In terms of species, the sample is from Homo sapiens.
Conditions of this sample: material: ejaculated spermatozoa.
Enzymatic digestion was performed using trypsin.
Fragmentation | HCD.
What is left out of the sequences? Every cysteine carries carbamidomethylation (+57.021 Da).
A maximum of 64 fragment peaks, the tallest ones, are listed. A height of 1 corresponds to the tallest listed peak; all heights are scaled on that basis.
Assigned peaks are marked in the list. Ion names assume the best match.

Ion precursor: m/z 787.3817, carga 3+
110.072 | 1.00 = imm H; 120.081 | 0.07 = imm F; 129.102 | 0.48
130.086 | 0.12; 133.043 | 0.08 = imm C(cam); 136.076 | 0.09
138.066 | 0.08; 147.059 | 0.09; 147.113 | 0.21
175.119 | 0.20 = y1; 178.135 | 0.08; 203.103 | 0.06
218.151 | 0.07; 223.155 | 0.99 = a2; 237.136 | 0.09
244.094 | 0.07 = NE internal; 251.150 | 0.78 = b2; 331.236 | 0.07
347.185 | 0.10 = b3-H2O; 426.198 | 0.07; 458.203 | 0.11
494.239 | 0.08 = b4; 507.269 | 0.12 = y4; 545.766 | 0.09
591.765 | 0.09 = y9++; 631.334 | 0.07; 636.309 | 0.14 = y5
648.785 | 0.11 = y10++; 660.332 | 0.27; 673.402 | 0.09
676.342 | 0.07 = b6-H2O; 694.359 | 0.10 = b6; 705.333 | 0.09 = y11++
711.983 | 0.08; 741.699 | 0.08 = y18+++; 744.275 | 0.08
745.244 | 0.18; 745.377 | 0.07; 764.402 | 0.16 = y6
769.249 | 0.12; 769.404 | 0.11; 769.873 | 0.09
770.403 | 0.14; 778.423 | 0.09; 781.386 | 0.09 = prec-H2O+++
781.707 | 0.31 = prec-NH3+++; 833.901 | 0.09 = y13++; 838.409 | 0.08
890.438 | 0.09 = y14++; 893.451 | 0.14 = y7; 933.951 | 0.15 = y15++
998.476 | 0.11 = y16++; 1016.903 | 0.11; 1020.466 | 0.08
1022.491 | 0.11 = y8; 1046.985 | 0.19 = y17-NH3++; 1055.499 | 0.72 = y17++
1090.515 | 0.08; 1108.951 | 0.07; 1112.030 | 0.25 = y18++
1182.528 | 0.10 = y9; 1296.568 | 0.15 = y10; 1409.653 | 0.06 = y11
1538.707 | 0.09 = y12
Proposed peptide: HINESLKELNCEEKENFAR, probability 0.99
Mods: only the fixed ones; Chemical formula: C99H158N30O35S; Monoisotopic mass: 2359.1227 Da; Mass error: +0.3 ppm; Explained intensity: 67%; Backbone bonds with an ion: 16 of 18; Protein match: Cilia- and flagella-associated protein 53 (CFAP53, Q96M91); Residues: 421-439